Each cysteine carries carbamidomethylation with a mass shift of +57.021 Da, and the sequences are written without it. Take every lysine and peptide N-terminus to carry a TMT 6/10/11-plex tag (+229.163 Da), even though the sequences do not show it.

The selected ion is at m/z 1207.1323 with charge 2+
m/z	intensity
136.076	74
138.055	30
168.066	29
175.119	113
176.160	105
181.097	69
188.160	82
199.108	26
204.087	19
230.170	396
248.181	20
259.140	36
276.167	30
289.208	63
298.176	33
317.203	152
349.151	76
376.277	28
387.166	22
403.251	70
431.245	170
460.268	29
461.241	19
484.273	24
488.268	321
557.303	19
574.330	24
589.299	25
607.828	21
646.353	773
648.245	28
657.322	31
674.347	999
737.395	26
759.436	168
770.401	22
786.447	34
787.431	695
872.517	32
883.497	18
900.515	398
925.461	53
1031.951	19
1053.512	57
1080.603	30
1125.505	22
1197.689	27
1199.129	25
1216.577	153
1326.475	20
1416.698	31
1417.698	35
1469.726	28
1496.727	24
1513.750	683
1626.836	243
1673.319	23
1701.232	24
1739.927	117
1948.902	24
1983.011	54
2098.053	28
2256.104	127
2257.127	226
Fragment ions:
  175.119 y1
  276.167 y2
  574.330 y5
  737.395 y6
  925.461 y8
  1053.512 y9
  1216.577 y10
  1416.698 y12
  1513.750 y13
  1626.836 y14
  1739.927 y15
  1983.011 y17
  317.203 b1
  431.245 b2
  488.268 b3
  674.347 b4
  787.431 b5
  900.515 b6
  1197.689 b9
  259.140 y2-NH3
  557.303 y5-NH3
  1496.727 y13-NH3
  657.322 b4-NH3
  770.401 b5-NH3
  883.497 b6-NH3
  1080.603 b8-H2O
  289.208 a1
  403.251 a2
  460.268 a3
  646.353 a4
  759.436 a5
  872.517 a6
  181.097 internal PT-H2O
  199.108 internal PT
  298.176 internal PTV
  349.151 internal YQG
  461.241 internal PTVY
  589.299 internal PTVYQ
  136.076 imm(Y)
  230.170 whole tag
  1417.698 y12 13C
Best match: SNGWILPTVYQGMYNAITR
Assignment confidence: near certain
Formula: C107[13C]4H170N27[15N]O30S | Precursor error: +1.6 ppm | Intensity explained: 86% | Cleavages seen: 14 of 18 | Source protein: Aldo-keto reductase family 7 member A3 (AKR7A3, O95154) | Protein positions: 159-177 | Taxon: Homo sapiens | Measured neutral mass: 2412.250 Da

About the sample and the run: Source species: Homo sapiens. Sample details: material: lung tissue; clinical group: never-smoker lung adenocarcinoma without EGFR or ALK alteration; extract: tryptic peptides, high-pH reversed-phase fraction, global proteome; fraction: 24. For digestion, trypsin was used. Mass spectrometer: Q Exactive. Fragmentation method: HCD.